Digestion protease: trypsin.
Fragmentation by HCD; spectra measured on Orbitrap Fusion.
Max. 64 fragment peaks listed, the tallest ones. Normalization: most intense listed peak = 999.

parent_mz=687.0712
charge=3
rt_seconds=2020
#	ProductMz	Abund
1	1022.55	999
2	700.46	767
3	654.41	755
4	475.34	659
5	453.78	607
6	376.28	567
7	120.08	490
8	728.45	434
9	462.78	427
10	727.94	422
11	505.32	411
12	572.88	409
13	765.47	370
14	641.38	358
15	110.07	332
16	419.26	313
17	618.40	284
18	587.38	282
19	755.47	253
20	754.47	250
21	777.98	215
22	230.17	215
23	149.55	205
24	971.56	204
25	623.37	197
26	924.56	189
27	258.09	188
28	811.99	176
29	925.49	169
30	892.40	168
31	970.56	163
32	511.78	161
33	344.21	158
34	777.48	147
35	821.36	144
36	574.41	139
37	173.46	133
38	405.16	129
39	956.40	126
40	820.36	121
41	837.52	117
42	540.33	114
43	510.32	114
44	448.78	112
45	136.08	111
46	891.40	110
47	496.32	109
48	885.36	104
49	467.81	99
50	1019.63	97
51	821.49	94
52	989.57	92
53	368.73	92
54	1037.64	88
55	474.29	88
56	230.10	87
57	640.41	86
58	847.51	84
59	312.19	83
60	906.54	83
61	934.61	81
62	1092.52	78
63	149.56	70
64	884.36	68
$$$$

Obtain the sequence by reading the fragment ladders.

The precursor is at m/z 687.0712, its charge is 3+, and its neutral mass is 2058.192 Da.

y ladder (C-terminus first), start = water + proton (19.018):
y1 376.28: +357.26 = K(+229.16)
y2 505.32: +129.04 = E
y3 618.40: +113.08 = L/I
y4 765.47: +147.07 = F
y6 1022.55: +257.08 = maybe C(+57.02) + P; order not shown
From the final y ion to the full peptide (MH+): 1036.65 = an unread stretch

Reading the b ions from the N-terminus, with a proton (1.007) as the start:
b2 474.29: +473.28 = maybe F + P, or L/I + M, after taking off the terminal +229.16; order not shown
b3 587.38: +113.09 = L/I
b4 700.46: +113.08 = L/I
b5 837.52: +137.06 = H
b6 924.56: +87.04 = S
b7 1037.64: +113.08 = L/I

These steps get as far as [473.28 Da]LLHSL[257.08 Da]FLEK[+229.1629], leaving the gaps open. I and L are not distinguished.

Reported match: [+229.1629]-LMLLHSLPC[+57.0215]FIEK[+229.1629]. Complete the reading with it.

473.28 = [+229.1629]-LM (calculated 473.287)
257.08 = PC[+57.0215] (calculated 257.083)
The peptide's calculated mass is 2058.178 Da.

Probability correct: 0.90
Assigned peaks: 376.28 y(1), 505.32 y(2), 618.40 y(3), 765.47 y(4), 1022.55 y(6), 511.78 y(6)^2, 474.29 b(2), 587.38 b(3), 700.46 b(4), 837.52 b(5), 419.26 b(5)^2, 924.56 b(6), 462.78 b(6)^2, 1037.64 b(7), 906.54 b(6)-H2O, 453.78 b(6)-H2O^2, 1019.63 b(7)-H2O, 510.32 b(7)-H2O^2, 230.10 internal-PC[+57.0215]-CO, 258.09 internal-PC[+57.0215], 405.16 internal-PC[+57.0215]F, 110.07 H immonium, 120.08 F immonium, 230.17 cleaved tag